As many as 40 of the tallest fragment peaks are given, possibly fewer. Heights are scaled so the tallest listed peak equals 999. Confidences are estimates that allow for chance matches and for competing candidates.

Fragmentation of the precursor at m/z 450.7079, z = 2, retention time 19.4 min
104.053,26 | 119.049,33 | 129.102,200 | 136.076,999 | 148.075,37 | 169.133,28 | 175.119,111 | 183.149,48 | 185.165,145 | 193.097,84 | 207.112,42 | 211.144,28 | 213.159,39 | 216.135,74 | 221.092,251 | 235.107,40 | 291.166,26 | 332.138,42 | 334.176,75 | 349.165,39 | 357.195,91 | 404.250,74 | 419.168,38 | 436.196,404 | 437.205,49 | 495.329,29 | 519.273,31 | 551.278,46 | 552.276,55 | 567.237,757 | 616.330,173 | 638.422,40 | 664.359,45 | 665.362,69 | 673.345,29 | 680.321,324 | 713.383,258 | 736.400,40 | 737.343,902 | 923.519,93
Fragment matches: y1 +R at 175.119, y2 +C[Propionamide] at 349.165, y3 +S at 436.196, y4 +M at 567.237, y5 +L at 680.321, y6 +G at 737.343, b2 +YG at 221.092, b3 +L at 334.176, y2-17 at 332.138, y3-17 at 419.168, a2 at 193.097, immonium M at 104.053, immonium Y at 136.076
Peptide: YGLMSC[Propionamide]R (0.90)
Formula: C37H61N11O11S2 | Precursor mass error: +2.1 ppm | Explained intensity: 69% | Backbone bonds with an ion: 6 of 6 | Protein: exo-alpha-sialidase (Amuc_1835, B2UN42) | Position in protein: 37-43 | Observed mass: 899.401 Da | Order not fixed by the main ion series: none

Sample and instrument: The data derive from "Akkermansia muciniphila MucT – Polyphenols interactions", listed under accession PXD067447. Species of origin: Akkermansia muciniphila ATCC BAA-835. Recorded for this sample: strain: MucT (ATCC BAA-835); material: cells; medium: basal medium; treatment: vehicle control; time: 12 h. Digestion: trypsin. Recorded with HCD fragmentation (instrument: Orbitrap Exploris 480).